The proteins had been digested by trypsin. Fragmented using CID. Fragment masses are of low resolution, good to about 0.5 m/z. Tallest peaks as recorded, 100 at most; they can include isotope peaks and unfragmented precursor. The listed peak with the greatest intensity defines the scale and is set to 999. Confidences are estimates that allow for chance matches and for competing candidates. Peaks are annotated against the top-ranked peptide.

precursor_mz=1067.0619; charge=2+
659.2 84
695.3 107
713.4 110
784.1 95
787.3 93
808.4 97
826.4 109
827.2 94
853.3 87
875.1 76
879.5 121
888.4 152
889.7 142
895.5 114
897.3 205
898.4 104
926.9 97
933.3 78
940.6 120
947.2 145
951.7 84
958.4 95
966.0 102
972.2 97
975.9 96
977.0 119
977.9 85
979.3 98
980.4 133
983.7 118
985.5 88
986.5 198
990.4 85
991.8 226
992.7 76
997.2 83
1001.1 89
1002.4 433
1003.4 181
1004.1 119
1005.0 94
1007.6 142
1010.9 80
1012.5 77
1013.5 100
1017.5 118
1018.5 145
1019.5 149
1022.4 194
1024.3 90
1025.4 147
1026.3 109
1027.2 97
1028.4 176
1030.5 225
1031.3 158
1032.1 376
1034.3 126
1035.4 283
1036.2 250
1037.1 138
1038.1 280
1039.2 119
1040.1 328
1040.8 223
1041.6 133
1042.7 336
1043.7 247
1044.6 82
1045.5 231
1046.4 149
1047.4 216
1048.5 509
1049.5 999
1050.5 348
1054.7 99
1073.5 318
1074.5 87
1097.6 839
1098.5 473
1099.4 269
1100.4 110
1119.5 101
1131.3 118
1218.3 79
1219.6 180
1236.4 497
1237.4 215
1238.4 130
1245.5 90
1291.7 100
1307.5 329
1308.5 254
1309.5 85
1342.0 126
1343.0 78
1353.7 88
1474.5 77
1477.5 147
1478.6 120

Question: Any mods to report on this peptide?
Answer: No.

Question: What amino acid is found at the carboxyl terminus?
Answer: That is arginine (R).

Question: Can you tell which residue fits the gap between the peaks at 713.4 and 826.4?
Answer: The two peaks differ by 113.0; this matches leucine or isoleucine (L/I), residue mass 113.1.

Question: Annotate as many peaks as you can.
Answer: y5 = 659.2, y6 +Q = 787.3, y7 +T = 888.4, y8 +N = 1002.4, y9 +A = 1073.5, y10 +Y = 1236.4, y11 +A = 1307.5, y19^2+ = 1010.9, b8 = 713.4, b9 +I = 826.4, b10 +A = 897.3, b13 +YAN = 1245.5, b15 +TQ = 1474.5, b8-18 = 695.3, b9-18 = 808.4, b10 M+1 = 898.4, y8 M+1 = 1003.4, y9 M+1 = 1074.5, y10 M+1 = 1237.4, y11 M+1 = 1308.5

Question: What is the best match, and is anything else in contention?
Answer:
- IGAIMGLGIAYANTQNEQIR, 0.99